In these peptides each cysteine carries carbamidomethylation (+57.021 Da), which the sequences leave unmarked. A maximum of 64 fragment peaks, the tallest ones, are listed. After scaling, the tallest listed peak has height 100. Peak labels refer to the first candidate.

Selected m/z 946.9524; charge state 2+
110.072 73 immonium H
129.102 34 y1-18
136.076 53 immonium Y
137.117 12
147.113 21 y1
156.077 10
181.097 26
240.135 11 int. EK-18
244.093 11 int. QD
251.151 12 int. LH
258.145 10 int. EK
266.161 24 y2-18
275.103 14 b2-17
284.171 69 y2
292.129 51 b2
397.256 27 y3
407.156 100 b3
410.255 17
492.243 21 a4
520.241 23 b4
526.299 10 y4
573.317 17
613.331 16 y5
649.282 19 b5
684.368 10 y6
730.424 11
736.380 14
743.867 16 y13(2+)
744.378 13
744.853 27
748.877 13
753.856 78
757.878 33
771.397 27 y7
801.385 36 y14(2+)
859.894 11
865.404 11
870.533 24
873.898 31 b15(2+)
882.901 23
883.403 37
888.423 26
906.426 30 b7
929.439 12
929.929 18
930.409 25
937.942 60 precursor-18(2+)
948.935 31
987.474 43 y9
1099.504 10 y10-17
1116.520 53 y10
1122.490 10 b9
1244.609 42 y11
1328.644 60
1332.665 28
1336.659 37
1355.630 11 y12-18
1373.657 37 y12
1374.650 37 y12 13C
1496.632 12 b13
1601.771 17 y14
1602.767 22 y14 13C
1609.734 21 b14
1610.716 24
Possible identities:
#1 YQDIEKESESASELHK | 99%
Chemical formula: C80H125N21O32; Monoisotopic mass: 1891.8800 Da; Precursor mass error: +5.4 ppm; Share of listed intensity explained: 64%; Taxon: Homo sapiens; Order not fixed by the main ion series: Y1-Q2, S8-E9

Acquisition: The sample was obtained from Homo sapiens. The digest was prepared with trypsin. Dissociation method: HCD.